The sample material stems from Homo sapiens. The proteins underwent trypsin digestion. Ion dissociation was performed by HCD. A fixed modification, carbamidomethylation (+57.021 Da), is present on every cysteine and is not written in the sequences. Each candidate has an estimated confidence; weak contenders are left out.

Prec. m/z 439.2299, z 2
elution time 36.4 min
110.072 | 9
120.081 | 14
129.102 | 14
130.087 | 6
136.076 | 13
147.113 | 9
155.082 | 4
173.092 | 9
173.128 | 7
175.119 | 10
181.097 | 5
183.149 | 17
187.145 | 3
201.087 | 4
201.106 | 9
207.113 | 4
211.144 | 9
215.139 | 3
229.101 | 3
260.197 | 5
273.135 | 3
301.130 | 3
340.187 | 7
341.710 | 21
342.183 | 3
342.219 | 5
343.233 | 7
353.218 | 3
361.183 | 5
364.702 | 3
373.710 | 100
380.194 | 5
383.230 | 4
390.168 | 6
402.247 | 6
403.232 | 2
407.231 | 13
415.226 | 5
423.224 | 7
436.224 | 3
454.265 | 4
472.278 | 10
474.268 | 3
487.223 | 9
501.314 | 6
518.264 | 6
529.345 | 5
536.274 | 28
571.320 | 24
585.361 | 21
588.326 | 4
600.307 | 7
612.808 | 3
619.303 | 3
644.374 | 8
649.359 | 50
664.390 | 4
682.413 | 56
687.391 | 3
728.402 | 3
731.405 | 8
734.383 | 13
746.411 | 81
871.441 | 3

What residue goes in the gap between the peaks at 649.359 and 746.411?
It works out to 97.052, which fits proline (P) (residue mass 97.053).

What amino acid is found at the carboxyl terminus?
Lysine, i.e. K.

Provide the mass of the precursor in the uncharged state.
876.445 Da, obtained as 2 × (m/z − 1.00728).

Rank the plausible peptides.
- MPLEM(ox)LK, probability 99%

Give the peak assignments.
y1-H2O = 129.102 | y1-NH3 = 130.087 | y1 = 147.113 | PL-CO internal = 183.149 | a2 = 201.106 | PL internal = 211.144 | b2 = 229.101 | y2 = 260.197 | PLE internal = 340.187 | y6-CH4SO 2+ = 341.710 | b3 = 342.183 | y3-CH4SO = 343.233 | y6-H2O 2+ = 364.702 | y6 2+ = 373.710 | LEM(ox) internal = 390.168 | y3 = 407.231 | y4-CH4SO = 472.278 | PLEM(ox) internal = 487.223 | y4-H2O = 518.264 | y4 = 536.274 | y5-CH4SO = 585.361 | PLEM(ox)L internal = 600.307 | y5 = 649.359 | y6-CH4SO = 682.413 | y6-H2O = 728.402 | y6 = 746.411

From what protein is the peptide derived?
Polyphosphoinositide phosphatase (FIG4, Q92562), residues 184 to 190.

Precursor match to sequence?
A theoretical m/z of 439.2297 puts the error at +0.4 ppm.